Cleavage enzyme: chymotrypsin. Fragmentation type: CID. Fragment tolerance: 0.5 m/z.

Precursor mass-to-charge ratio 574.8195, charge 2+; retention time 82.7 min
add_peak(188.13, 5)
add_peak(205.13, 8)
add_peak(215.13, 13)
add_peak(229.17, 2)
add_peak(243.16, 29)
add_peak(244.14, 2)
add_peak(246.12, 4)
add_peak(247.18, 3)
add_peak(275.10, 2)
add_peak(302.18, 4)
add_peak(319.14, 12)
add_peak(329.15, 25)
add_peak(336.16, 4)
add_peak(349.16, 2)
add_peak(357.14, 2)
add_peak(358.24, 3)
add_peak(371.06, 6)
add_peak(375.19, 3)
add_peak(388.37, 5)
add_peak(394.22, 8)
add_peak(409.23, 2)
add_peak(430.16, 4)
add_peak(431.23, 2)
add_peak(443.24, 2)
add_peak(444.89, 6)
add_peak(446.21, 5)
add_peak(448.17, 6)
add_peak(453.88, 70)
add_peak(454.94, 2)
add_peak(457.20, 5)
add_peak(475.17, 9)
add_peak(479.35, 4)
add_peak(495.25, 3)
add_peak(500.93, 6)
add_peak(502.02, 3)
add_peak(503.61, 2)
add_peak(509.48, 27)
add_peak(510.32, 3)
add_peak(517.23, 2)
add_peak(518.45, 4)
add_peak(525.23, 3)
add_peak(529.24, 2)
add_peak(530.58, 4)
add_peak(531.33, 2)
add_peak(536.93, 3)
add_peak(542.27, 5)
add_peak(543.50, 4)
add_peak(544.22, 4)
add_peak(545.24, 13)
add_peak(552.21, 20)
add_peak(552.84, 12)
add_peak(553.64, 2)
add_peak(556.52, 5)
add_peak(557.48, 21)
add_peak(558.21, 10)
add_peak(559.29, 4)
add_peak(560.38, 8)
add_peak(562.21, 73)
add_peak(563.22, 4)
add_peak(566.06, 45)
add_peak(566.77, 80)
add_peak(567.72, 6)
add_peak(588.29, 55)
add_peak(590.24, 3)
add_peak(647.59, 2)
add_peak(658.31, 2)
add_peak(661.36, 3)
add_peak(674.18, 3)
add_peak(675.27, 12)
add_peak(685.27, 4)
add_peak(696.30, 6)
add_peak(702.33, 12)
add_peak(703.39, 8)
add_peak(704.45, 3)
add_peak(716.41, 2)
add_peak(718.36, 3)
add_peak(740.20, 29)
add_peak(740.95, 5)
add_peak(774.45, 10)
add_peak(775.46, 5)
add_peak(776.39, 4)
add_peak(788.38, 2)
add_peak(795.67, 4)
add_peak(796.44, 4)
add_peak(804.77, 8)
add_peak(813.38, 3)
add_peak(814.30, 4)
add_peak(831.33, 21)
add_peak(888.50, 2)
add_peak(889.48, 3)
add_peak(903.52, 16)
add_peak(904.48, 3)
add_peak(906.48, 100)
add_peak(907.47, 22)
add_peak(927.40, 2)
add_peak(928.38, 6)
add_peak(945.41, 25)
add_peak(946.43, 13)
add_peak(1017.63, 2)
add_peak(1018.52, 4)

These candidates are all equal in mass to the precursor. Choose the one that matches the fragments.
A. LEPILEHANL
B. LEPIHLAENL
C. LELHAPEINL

B, peptide LEPIHLAENL. b and y ions matched to peaks: 11 for A, 16 for B and 9 for C.

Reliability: 0.99
Fragment annotation:
906.48  y8
566.77  precursor-NH3^2
453.88  y8^2
566.06  precursor-H2O^2
243.16  b2
509.48  b9^2 or y9-H2O^2
907.47  y8 isotope
903.52  b8
215.13  a2
774.45  b7
696.30  y6
542.27  y5-NH3
775.46  b7 isotope
446.21  y4
246.12  y2
1018.52  y9-NH3
904.48  b8 isotope
889.48  y8-NH3
375.19  y3
590.24  b5
357.14  y3-H2O
888.50  y8-H2O
229.17  y2-NH3